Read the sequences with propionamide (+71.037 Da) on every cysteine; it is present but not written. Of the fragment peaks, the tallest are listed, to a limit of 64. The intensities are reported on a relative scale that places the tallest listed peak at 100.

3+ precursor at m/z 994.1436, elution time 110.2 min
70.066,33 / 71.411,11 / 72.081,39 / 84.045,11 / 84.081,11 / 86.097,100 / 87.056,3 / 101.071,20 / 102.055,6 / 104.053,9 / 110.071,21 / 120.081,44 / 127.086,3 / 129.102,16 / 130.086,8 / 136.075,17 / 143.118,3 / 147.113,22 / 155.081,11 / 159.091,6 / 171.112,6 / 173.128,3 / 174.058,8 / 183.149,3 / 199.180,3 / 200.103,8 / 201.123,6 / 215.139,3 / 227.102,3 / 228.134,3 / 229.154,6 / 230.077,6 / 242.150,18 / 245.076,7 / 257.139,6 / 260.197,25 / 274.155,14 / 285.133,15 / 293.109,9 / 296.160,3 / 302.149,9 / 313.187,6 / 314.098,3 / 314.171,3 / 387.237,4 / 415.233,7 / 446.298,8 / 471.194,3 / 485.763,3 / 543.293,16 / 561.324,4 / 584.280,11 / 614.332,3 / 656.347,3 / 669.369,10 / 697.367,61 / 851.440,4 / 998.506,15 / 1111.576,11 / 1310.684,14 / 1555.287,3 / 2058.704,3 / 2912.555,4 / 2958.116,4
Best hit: HFADLLPGFLQAVNDSCYQNDDSVLK [fairly confident, 90%]
Modifications: only the fixed ones; Monoisotopic mass: 2979.4073 Da; Precursor mass error: +0.6 ppm; Intensity explained: 83%; Bonds covered: 12 of 25; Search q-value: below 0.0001; Neutral mass: 2979.409 Da; Order not shown by the fragments: H1-F2, A3-D4, P7-G8, Q11-A12, V13-D21, S23-V24
Identified fragments:
y1	147.113
y2	260.197
y4	446.298
y5	561.324
b2	285.133
b4	471.194
b5	584.280
b6	697.367
b8	851.440
b9	998.506
b10	1111.576
b12	1310.684
y1-H2O	129.102
y1-NH3	130.086
y4-NH3(2+)	215.139
a2	257.139
a6	669.369
PG-CO internal	127.086
AV-CO internal	143.118
PG internal	155.081
AV internal	171.112
QA internal	200.103
ND internal	230.077
LQ internal	242.150
PGF internal	302.149
LQA internal	313.187
LPGF internal	415.233
PGFLQ internal	543.293
PGFLQA internal	614.332
imm(P)	70.066
imm(V)	72.081
imm(Q-NH3)	84.045
imm(K-NH3)	84.081
imm(L/I)	86.097
imm(N)	87.056
imm(Q)	101.071
imm(H)	110.071
imm(F)	120.081
imm(Y)	136.075

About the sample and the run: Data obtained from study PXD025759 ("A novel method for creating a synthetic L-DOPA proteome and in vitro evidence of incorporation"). Species: Homo sapiens. The sample: strain: SH-SY5Y; material: cell lysate tryptic digest (pooled, untreated cells); treatment: none (unconverted control digest); dose: none. The protease here was trypsin. Instrument for these spectra: Q Exactive.